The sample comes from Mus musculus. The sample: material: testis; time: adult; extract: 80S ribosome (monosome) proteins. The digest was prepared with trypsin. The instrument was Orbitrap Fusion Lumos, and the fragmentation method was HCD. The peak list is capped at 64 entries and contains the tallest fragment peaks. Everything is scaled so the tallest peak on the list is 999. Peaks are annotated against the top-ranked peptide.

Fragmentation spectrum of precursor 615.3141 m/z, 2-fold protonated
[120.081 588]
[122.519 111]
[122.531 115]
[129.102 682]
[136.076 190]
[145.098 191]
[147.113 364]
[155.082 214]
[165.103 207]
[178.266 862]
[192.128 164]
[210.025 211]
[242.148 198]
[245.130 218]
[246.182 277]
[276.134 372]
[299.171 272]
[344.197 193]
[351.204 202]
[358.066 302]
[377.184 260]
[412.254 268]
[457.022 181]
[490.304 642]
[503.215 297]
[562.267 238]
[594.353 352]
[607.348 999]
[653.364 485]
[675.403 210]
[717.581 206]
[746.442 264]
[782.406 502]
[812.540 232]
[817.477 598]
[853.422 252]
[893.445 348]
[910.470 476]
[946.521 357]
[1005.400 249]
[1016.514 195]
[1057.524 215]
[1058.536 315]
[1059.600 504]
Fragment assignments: 129.102 is y1-H2O; 490.304 is y4; 120.081 is immonium F; 782.406 is y6; 653.364 is y5; 910.470 is y7; 147.113 is y1; 893.445 is y7-NH3; 246.182 is y2; 377.184 is TFQ internal; 1057.524 is y8; 155.082 is b2-H2O; 344.197 is PFV internal; 145.098 is a2; 136.076 is immonium Y
Leading candidate: ATFQEYPFVK - confident, 99%
Calculated mass: 1228.6128 Da
Mass error: +0.7 ppm
Cleavages seen: 7 of 9
Source protein: Meiosis-specific coiled-coil domain-containing protein MEIOC (Meioc, A2AG06)
Taxon: Mus musculus
Neutral mass: 1228.614 Da
Stretches of unproven order: A1-T2, P7-F8